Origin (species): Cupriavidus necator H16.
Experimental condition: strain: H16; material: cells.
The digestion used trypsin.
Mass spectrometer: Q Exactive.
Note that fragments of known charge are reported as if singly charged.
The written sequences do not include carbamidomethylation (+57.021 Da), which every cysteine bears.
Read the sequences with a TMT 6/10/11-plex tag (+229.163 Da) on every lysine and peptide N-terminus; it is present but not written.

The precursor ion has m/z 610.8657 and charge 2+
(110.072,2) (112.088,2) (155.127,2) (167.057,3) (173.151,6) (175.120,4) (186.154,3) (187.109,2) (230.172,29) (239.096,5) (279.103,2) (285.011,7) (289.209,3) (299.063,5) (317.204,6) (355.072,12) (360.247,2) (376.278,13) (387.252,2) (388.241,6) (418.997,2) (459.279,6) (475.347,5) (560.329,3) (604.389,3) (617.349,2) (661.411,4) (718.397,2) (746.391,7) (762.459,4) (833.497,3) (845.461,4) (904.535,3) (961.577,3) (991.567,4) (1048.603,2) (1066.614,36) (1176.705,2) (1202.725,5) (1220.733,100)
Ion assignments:
m/z 376.28: y(1)
m/z 475.35: y(2)
m/z 604.39: y(3)
m/z 661.41: y(4)
m/z 762.46: y(5)
m/z 833.50: y(6)
m/z 904.54: y(7)
m/z 317.20: b(1)
m/z 388.24: b(2)
m/z 459.28: b(3)
m/z 560.33: b(4)
m/z 617.35: b(5)
m/z 746.39: b(6)
m/z 845.46: b(7)
m/z 289.21: a(1)
m/z 360.25: a(2)
m/z 718.40: a(6)
m/z 1220.73: p
m/z 230.17: tag ion
Candidate: SAATGEVK (0.99)
Calculated monoisotopic mass: 1219.7178 Da
Precursor mass error: -0.8 ppm
Measured neutral mass: 1219.717 Da
Cleavage: one end was not made by the enzyme
Order not shown by the fragments: none